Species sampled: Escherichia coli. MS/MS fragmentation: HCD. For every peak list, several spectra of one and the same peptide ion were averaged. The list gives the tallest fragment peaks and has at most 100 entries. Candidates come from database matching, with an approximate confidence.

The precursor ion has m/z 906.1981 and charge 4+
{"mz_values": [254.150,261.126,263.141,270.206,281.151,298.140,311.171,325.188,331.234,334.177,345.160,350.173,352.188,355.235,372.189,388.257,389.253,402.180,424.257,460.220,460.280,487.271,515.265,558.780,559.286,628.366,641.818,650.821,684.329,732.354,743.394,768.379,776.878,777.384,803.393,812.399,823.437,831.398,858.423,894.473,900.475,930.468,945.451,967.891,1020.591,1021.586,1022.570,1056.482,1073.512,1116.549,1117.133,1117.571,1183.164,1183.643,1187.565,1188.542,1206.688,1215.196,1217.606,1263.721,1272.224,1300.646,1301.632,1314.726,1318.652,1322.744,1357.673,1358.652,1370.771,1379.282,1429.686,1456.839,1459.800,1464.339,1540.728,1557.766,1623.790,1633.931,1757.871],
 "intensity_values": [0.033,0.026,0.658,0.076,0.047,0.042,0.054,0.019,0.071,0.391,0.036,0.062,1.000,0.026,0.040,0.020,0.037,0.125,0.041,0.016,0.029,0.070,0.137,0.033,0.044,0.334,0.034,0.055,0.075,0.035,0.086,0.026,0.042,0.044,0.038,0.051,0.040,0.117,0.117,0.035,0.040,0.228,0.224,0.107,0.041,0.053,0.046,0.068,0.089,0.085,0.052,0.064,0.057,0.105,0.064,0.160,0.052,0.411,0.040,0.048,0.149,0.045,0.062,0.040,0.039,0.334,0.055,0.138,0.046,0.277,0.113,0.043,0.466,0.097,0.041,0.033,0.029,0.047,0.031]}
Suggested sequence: KQDPSGAFVWTTYAALQSLQAGLN[+0.9840]QSDDPAEIAK
Assignment confidence: very strong
Mods: deamidation on N24 | Formula: C160H245N41O55 | Cleavages seen: 22 of 33 | Protein: Leu/Ile/Val-binding protein (livJ, P0AD96) | Protein positions: 292-325 | Organism: Escherichia coli | Order not fixed by the main ion series: K1-D3, P4-A7, Y13-A14, L16-Q17, S18-L19, P29-A30, I32-K34
Fragment annotation:
ion	m/z
b(6)-18^2	298.140
y(3)	331.234
b(3)	372.189
int. PSGAF	460.220
y(4)	460.280
b(10)^2	558.780
int. PSGAFV	559.286
y(6)	628.366
b(12)-18^2	650.821
b(7)	684.329
b(13)-18^2	732.354
y(7)	743.394
b(14)-17^2	768.379
b(14)^2	776.878
b(14)^2 M+1	777.384
b(15)-18^2	803.393
b(15)^2	812.399
b(8)	831.398
y(8)	858.423
b(9)	930.468
y(9)	945.451
y(10)-17	1056.482
y(10)	1073.512
b(10)	1116.549
b(10) M+1	1117.571
y(11)	1188.542
b(11)	1217.606
b(12)-18	1300.646
y(12)	1301.632
b(12)	1318.652
y(13)	1358.652
y(14)	1429.686
y(15)-17	1540.728
y(15)	1557.766
b(15)	1623.790
y(17)	1757.871